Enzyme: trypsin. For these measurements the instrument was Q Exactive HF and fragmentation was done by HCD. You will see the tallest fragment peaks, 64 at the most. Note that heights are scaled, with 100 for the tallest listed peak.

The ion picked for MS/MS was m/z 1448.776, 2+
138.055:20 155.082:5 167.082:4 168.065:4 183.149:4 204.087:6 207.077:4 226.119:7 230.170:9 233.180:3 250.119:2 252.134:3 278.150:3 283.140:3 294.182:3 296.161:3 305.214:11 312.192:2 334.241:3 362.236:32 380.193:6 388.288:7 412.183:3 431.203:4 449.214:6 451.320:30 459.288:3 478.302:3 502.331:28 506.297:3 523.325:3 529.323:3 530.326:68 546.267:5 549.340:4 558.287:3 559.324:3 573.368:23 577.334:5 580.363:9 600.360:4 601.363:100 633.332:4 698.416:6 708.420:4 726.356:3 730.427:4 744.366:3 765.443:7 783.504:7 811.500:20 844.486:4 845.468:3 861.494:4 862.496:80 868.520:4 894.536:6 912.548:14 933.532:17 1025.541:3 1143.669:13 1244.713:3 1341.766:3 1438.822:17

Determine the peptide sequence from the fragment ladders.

Since the precursor at m/z 1448.776 has charge 2+, its neutral mass is 2895.537 Da.

For the y series, read from the C-terminus and start from water plus a proton (19.018):
y1 451.320: +432.302 = K(+304.21)
y2 580.363: +129.043 = E
y3 708.420: +128.057 = Q
y4 765.443: +57.023 = G
y5 862.496: +97.053 = P
y6 933.532: +71.036 = A
y8 1143.669: +210.137 = possibly L/I + P
y9 1244.713: +101.044 = T
y10 1341.766: +97.053 = P
y11 1438.822: +97.056 = P
From the final y ion to the whole peptide (MH+): 1457.72 = a stretch that the mass alone does not identify

The b-ion series, read from the N-terminus, with a start of 1.007 (one proton):
b1 362.236: +361.229 = G with the terminal +304.21
b2 459.288: +97.052 = P
b3 530.326: +71.038 = A
b4 601.363: +71.037 = A
b5 698.416: +97.053 = P
b6 811.500: +113.084 = L/I
b7 912.548: +101.048 = T

b 912.548 plus y 1438.822 differs from the neutral mass plus two protons by 546.18 = a stretch that the mass alone does not identify

Sequence with mass gaps: (tmtpro)-GPAAPLT(546.18 Da)PPT(210.137 Da)APGQEK(tmtpro). Any L could be I.

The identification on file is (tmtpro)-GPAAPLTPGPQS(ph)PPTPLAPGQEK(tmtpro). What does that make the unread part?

Gap 546.18 -> PGPQS(ph) (546.184)
Gap 210.137 -> PL (210.137)
Peptide mass: 2895.539 Da (calculated).

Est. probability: 0.99
Peak annotations:
int. PG	155.082
int. PQ	226.119
int. PGP	252.134
int. PPT-H2O	278.150
int. GPQ	283.140
int. PLT-H2O	294.182
int. PPT	296.161
whole tag	305.214
int. PLT	312.192
a1+	334.241
b1+	362.236
int. PGPQ	380.193
int. PGQE	412.183
y1+	451.320
b2+	459.288
a3+	502.331
int. PPTPL	506.297
b3+	530.326
a4+	573.368
int. PPTPLA	577.334
y2+	580.363
b4+	601.363
b5+	698.416
y3+	708.420
y4+	765.443
a6+	783.504
b6+	811.500
y5-H2O+	844.486
y5-NH3+	845.468
y5+	862.496
b7-H2O+	894.536
b7+	912.548
y6+	933.532
y8+	1143.669
y9+	1244.713
y10+	1341.766
y11+	1438.822